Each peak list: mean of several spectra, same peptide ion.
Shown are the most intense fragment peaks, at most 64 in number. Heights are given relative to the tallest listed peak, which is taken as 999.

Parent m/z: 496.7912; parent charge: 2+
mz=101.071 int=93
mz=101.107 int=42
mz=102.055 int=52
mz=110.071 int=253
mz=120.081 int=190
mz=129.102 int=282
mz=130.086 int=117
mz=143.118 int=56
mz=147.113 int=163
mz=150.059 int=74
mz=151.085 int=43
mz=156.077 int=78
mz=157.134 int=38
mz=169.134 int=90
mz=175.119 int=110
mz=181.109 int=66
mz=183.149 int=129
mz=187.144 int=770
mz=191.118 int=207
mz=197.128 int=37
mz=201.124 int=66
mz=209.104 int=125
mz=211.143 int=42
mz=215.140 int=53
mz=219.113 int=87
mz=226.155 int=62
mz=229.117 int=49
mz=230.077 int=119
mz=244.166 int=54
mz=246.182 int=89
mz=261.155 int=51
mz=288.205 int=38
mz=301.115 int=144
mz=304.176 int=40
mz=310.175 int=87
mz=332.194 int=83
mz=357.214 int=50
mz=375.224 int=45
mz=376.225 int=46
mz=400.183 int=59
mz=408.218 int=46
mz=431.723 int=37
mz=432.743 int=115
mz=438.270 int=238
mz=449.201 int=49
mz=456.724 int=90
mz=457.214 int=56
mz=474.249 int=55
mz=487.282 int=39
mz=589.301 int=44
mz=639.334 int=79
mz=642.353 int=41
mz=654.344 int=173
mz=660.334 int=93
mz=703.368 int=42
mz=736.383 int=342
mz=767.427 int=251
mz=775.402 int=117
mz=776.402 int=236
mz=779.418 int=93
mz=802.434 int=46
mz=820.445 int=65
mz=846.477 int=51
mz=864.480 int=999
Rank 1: KPITDLGVK + a sodium ion in place of a proton (+21.982 Da) (site open)
Confidence: 0.99
Protein: Periplasmic oligopeptide-binding protein OppA (oppA, P23843); Location: 155-163
Peak identities:
| m/z | ion |
|---|---|
| 864.48 | y_8 |
| 129.10 | y_1-H2O |
| 767.43 | y_7 |
| 654.34 | y_6 |
| 147.11 | y_1 |
| 130.09 | y_1-NH3 |
| 432.74 | y_8++ |
| 246.18 | y_2 |
| 226.16 | b_2 |
| 846.48 | b_8 |
| 449.20 | internal-PITD[+21.9819] |
| 101.11 | a_1 |

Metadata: Sample from Escherichia coli. Fragmentation | HCD.